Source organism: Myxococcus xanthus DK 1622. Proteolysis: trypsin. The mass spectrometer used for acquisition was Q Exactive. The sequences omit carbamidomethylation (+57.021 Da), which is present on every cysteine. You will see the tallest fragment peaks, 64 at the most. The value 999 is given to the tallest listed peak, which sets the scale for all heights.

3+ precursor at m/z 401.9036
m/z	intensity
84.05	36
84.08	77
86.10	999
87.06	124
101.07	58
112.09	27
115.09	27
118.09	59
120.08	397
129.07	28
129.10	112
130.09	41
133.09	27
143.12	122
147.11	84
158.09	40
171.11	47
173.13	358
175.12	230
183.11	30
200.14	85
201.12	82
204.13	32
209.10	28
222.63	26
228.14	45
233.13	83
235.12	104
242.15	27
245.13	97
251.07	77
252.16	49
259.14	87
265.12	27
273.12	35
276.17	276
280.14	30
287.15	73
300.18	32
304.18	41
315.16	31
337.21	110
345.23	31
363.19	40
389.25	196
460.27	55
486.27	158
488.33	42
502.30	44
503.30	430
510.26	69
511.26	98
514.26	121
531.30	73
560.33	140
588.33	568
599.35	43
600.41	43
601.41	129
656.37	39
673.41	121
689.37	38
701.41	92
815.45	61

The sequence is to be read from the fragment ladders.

The precursor appears at m/z 401.9036 with charge 3+; its neutral mass is 1202.689 Da.

y ladder from the C-terminus, baseline water + proton = 19.018:
y1 175.12: +156.10 = R
y2 276.17: +101.05 = T
y3 389.25: +113.08 = L/I
y4 503.30: +114.05 = N
Mass difference, last y ion to MH+: 700.40 = a gap, left open

b series, reading in from the N-terminus, initial value a proton (1.007):
b2 304.18: +303.17 = perhaps F + R (order unknown)
b 460.27: +156.09 = perhaps R, or G + V (order unknown)
b 531.30: +71.03 = A
b 588.33: +57.03 = G
b 701.41: +113.08 = L/I
b 815.45: +114.04 = N
From: last b ion; to: whole peptide (MH+ - H2O); difference: 370.24 = a gap, left open

Sequence with mass gaps: (303.17 Da)(156.09 Da)AGLNLTR. L is written for L/I.

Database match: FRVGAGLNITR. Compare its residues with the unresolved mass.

Gap 303.17 -> FR (303.170)
Gap 156.09 -> VG (156.090)
The peptide's calculated mass is 1202.688 Da.

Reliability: very strong, 99%
Explained peaks: {"86.10": "imm(L/I)", "87.06": "imm(N)", "101.07": "int. GA-CO", "112.09": "imm(R-NH3)", "120.08": "imm(F)", "129.07": "int. GA", "143.12": "int. GL-CO", "158.09": "y1-NH3", "171.11": "int. GL", "175.12": "y1", "200.14": "int. LN-CO", "228.14": "int. LN", "242.15": "int. AGL", "259.14": "y2-NH3", "276.17": "y2", "287.15": "b2-NH3", "304.18": "b2", "389.25": "y3", "460.27": "b4", "486.27": "y4-NH3", "503.30": "y4", "531.30": "b5", "560.33": "a6", "588.33": "b6", "599.35": "y5-NH3", "656.37": "y6-NH3", "673.41": "a7", "701.41": "b7", "815.45": "b8"}